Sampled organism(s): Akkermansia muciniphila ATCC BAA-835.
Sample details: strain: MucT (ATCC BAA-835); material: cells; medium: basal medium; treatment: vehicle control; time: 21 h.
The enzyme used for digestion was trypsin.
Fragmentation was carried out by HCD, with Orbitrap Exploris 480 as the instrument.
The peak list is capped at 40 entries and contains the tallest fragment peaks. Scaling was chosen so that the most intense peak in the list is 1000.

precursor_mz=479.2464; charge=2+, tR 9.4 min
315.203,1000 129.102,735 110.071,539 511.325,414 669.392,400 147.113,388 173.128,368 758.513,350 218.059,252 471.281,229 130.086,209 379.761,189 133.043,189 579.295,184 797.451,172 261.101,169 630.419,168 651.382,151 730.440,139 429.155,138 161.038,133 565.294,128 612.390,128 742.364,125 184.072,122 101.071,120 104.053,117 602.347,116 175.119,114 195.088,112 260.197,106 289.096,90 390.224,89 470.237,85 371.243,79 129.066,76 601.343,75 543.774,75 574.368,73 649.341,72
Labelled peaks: {"y1 +K": 147.11, "y3 +PA": 315.20, "y5 +PV": 511.33, "y7 +GT": 669.39, "y9 +GA": 797.45, "b2 +GC": 161.04, "b3 +G": 218.06, "b4 +A": 289.10, "y1-H2O": 129.10, "y1-NH3": 130.09, "y7-H2O": 651.38, "y9-H2O 2+": 390.22, "b6-H2O": 429.16, "a2": 133.04, "a4": 261.10, "parent-H2O 2+": 470.24, "internal-GA-CO": 101.07, "internal-GA": 129.07}
Interpretation: GCGAGTPVPAK (99%)
PTMs: none | Elemental formula: C40H68N12O13S | Theoretical neutral mass: 956.4750 Da | Cleavages seen: 6 of 10 | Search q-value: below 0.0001 | From protein: 1-deoxy-D-xylulose-5-phosphate synthase (dxs, B2UMV1) | Protein's organism: Akkermansia muciniphila | Neutral mass: 956.478 Da